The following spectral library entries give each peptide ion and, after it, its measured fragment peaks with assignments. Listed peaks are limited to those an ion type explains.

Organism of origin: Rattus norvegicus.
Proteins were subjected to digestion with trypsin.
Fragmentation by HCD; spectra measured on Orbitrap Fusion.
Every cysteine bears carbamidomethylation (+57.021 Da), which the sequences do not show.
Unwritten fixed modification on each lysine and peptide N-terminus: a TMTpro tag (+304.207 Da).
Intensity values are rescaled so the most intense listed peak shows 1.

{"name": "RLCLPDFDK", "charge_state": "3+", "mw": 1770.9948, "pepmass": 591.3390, "peaks": [[120.081, 0.35, "imm(F)"], [305.215, 0.47, "intact tag"], [451.320, 1.00, "y1"], [530.301, 0.72, "b6++"], [557.373, 0.19, "b2-NH3"], [566.347, 0.21, "y2"], [661.348, 0.31, "b8++"], [713.415, 0.33, "y3"], [717.404, 0.29, "b3-NH3"], [828.443, 0.13, "y4"], [925.496, 0.26, "y5"], [1059.593, 0.35, "b6"], [1321.689, 0.14, "b8"]]}
P(correct): 99%

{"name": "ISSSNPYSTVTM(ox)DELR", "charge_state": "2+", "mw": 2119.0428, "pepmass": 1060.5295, "peaks": [[158.092, 0.08, "y1-NH3"], [175.119, 0.46, "y1"], [288.203, 0.47, "y2"], [305.214, 0.46, "intact tag"], [390.304, 0.59, "a1"], [417.246, 0.50, "y3"], [418.299, 1.00, "b1"], [505.330, 0.22, "b2"], [532.273, 0.09, "y4"], [592.362, 0.15, "b3"], [679.394, 0.13, "b4"], [716.357, 0.10, "y6-CH4SO"], [765.442, 0.12, "a5"], [793.437, 0.57, "b5"], [1028.528, 0.22, "precursor-CH4SO++"], [1052.022, 0.09, "precursor-NH3++"], [1263.620, 0.23, "y11-CH4SO"], [1264.625, 0.35, "y11-CH4SO 13C"]]}
P(correct): 99%